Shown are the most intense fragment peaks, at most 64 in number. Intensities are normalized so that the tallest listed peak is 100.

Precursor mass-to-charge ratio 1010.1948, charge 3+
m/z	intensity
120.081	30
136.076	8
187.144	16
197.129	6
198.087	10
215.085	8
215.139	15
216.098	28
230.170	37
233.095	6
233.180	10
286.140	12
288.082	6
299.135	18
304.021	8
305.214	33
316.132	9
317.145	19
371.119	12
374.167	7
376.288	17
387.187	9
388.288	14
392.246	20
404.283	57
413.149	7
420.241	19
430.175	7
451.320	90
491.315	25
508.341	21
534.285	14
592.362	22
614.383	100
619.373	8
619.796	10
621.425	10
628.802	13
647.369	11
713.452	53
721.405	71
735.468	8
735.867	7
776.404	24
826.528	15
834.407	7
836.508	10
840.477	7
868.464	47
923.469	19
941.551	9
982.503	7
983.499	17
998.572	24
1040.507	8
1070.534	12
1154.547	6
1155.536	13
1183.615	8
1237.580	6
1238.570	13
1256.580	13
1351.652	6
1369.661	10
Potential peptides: {"[TMTpro]-SVTEFN[Deamidated]GDTITNTMTLGDIVYK[TMTpro]": 0.98}
Mass error: +0.6 ppm | Protein's organism: Rattus norvegicus | Residues whose order the peaks leave open: T11-L16
Ion assignments:
mz,ion
120.081,imm(F)
136.076,imm(Y)
187.144,internal TI-CO
197.129,internal TI-H2O
198.087,internal TN-H2O
215.085,internal TM-H2O
215.139,internal TI
216.098,internal TN
233.095,internal TM
286.140,internal LGD
288.082,internal N[Deamidated]GD
299.135,internal TNT-H2O
305.214,tag ion
317.145,internal TNT
387.187,internal GDTI
392.246,b1
451.320,y1
491.315,b2
592.362,b3
614.383,y2
713.452,y3
721.405,b4
826.528,y4
840.477,a5
868.464,b5
941.551,y5
983.499,b6
998.572,y6
1040.507,b7
1155.536,b8
1238.570,b9-H2O
1256.580,b9
1351.652,b10-H2O
1369.661,b10

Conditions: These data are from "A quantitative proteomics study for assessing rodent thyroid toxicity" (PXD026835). Taxonomy: Rattus norvegicus. The sample: strain: Wistar (RjHan:WI), male; material: liver; fraction: 1. The enzyme used for digestion was trypsin. Instrument: Q Exactive HF; fragmentation: HCD.